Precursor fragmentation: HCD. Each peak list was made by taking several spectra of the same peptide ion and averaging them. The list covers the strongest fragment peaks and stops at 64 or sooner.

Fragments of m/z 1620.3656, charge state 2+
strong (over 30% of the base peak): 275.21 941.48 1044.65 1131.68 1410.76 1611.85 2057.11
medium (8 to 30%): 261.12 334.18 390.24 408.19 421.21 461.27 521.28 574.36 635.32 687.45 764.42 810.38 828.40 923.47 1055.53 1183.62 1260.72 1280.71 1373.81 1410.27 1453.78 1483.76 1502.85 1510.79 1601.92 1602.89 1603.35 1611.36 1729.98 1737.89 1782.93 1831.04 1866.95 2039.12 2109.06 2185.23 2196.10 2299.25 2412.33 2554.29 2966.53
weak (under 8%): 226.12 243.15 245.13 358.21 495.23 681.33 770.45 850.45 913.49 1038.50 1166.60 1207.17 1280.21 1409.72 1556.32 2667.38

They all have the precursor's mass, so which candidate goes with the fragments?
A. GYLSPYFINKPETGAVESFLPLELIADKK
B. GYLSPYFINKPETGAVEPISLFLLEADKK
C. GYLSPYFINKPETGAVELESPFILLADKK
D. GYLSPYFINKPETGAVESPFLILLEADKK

Option C.

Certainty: 0.99
Ions assigned:
ion	m/z
int. NK	243.15
int. PF	245.13
int. PY	261.12
y2	275.21
b3	334.18
int. PFI	358.21
y3	390.24
int. PYF	408.19
b4	421.21
y4	461.27
int. SPYF	495.23
int. PYFI	521.28
y5	574.36
int. PYFIN	635.32
b6	681.33
y6	687.45
b7-H2O	810.38
b7	828.40
a8	913.49
b8-H2O	923.47
b8	941.48
b9-NH3	1038.50
y9	1044.65
b9	1055.53
y10	1131.68
b10-NH3	1166.60
b10	1183.62
y11	1260.72
y23^2	1280.21
y23^2 13C	1280.71
y12	1373.81
b12	1409.72
y25^2	1410.27
y25^2 13C	1410.76
y26^2	1453.78
y13	1502.85
y14	1601.92
p-H2O^2	1611.36
p-NH3^2	1611.85
y16	1729.98
b16	1737.89
y17	1831.04
b17	1866.95
y19-H2O	2039.12
y19	2057.11
b19	2109.06
y20	2185.23
b20	2196.10
y21	2299.25
y22	2412.33